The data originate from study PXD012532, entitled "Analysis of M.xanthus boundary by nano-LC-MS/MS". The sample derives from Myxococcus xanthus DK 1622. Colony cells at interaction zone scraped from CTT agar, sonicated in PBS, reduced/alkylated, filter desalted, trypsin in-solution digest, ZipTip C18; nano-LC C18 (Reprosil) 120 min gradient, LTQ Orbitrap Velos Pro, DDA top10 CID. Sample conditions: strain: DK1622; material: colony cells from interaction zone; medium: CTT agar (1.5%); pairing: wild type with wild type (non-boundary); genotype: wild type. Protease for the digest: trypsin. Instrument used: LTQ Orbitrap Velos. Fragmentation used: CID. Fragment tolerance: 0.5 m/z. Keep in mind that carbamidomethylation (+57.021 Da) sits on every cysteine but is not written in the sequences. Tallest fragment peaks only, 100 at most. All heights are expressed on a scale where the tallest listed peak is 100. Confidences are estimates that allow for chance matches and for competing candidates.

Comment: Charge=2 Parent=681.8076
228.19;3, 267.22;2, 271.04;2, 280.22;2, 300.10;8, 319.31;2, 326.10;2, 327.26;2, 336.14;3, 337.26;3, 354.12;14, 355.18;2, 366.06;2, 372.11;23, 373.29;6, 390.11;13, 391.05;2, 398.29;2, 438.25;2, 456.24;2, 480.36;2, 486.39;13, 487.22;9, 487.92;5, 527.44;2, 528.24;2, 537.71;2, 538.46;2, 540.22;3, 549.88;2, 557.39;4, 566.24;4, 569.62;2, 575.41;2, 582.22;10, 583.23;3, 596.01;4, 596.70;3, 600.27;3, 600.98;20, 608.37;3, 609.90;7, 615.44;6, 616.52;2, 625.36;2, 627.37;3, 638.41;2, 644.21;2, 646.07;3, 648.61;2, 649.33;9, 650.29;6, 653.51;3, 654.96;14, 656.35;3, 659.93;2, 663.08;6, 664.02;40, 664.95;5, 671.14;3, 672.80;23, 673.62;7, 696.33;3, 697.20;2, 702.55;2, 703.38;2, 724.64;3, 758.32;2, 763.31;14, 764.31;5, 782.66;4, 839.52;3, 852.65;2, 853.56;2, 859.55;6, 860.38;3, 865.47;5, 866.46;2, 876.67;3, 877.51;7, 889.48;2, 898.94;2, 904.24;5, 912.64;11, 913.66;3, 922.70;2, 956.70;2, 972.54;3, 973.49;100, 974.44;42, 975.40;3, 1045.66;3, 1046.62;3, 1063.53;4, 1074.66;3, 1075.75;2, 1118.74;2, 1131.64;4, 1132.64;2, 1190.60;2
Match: GSSGTPINYWGSH, probability 99%
PTMs: none
Monoisotopic mass: 1361.6000 Da
Share of listed intensity explained: 51%
Bonds covered: 5 of 12
Stretches of unproven order: G1-T5, P6-I7, G11-H13
Peak annotations:
* 271.04 = b4-H2O
* 300.10 = y3
* 372.11 = b5-H2O
* 373.29 = b5-H2O isotope
* 390.11 = b5
* 391.05 = b5 isotope
* 486.39 = y4
* 582.22 = b7-H2O
* 583.23 = b7-H2O isotope
* 600.27 = b7
* 600.98 = y11-H2O++
* 649.33 = y5
* 672.80 = precursor-H2O++
* 696.33 = b8-H2O
* 697.20 = b8-H2O isotope
* 763.31 = y6
* 764.31 = y6 isotope
* 877.51 = b9
* 973.49 = y8
* 974.44 = y8 isotope
* 1063.53 = b10